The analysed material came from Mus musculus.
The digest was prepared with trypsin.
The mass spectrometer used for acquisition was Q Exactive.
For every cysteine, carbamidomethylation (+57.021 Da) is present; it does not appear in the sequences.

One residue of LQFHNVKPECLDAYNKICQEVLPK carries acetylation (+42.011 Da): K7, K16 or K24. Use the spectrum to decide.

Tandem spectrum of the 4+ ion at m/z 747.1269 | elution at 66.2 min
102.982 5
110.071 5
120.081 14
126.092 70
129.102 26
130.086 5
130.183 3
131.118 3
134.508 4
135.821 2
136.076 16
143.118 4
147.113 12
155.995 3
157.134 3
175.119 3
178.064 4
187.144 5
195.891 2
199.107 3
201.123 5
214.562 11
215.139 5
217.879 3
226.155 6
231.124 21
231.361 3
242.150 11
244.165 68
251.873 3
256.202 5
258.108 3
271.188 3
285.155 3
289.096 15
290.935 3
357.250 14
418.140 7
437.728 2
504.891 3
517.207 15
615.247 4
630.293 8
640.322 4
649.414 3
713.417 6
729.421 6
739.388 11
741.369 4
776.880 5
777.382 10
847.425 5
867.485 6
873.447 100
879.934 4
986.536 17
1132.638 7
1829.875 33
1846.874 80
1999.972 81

The site is K16: LQFHNVKPECLDAYNK[+42.0106]ICQEVLPK. The observation of y2 at 244.165, y7 at 873.447 and b16 at 1999.972 is consistent with K16 and inconsistent with K24. The site that agrees with b13(2+) at 776.880, b7 at 867.485 and b15 at 1829.875 is K16 and not K7.

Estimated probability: 99%
Peak assignments:
  110.07 immonium H
  120.08 immonium F
  126.09 immonium K(ac)-NH3
  129.10 y1-H2O
  130.09 y1-NH3
  136.08 immonium Y
  143.12 immonium K(ac)
  147.11 y1
  226.16 y2-H2O
  242.15 b2
  244.17 y2
  258.11 internal-QE
  285.16 internal-NK[+42.0106]
  289.10 internal-CQ
  357.25 y3
  418.14 internal-CQE
  517.21 internal-CQEV
  615.25 internal-PECLD
  640.32 b5
  713.42 y6
  739.39 b6
  741.37 b12(2+)
  776.88 b13(2+)
  867.49 b7
  873.45 y7
  986.54 y8
  1829.88 b15
  1999.97 b16